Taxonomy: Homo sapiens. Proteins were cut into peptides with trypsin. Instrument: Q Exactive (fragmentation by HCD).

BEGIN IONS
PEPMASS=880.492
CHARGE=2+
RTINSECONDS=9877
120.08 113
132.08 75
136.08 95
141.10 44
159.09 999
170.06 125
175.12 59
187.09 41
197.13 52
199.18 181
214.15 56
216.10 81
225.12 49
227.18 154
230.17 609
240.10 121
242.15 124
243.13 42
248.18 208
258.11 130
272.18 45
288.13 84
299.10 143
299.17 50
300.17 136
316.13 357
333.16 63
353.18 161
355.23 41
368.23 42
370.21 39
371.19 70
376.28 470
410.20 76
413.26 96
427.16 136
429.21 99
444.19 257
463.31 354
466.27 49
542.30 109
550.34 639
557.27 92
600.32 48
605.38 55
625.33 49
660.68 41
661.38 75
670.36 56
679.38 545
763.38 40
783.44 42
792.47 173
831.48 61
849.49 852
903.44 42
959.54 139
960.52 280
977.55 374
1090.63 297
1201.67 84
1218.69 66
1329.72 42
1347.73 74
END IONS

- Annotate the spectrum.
  376.28 y1, 463.31 y2, 550.34 y3, 679.38 y4, 792.47 y5, 849.49 y6, 977.55 y7, 1090.63 y8, 1218.69 y9, 1347.73 y10, 227.18 b2, 413.26 b3, 542.30 b4, 670.36 b5, 783.44 b6, 831.48 y6-H2O, 959.54 y7-H2O, 960.52 y7-NH3, 1201.67 y9-NH3, 1329.72 y10-H2O, 199.18 a2, 214.15 int. QL-CO, 225.12 int. LE-H2O, 240.10 int. EQ-H2O, 242.15 int. QL, 243.13 int. LE, 258.11 int. EQ, 272.18 int. LW-CO, 288.13 int. WE-CO, 299.17 int. LQG, 300.17 int. LW, 316.13 int. WE, 353.18 int. EQL-H2O, 370.21 int. QLQ, 371.19 int. EQL, 429.21 int. LWE, 444.19 int. WEQ, 557.27 int. LWEQ, 159.09 Imm-W, 230.17 intact tag

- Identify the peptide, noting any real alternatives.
  LLWEQLQGLESSK(+229.16)
How sure: 99%
Runners-up: none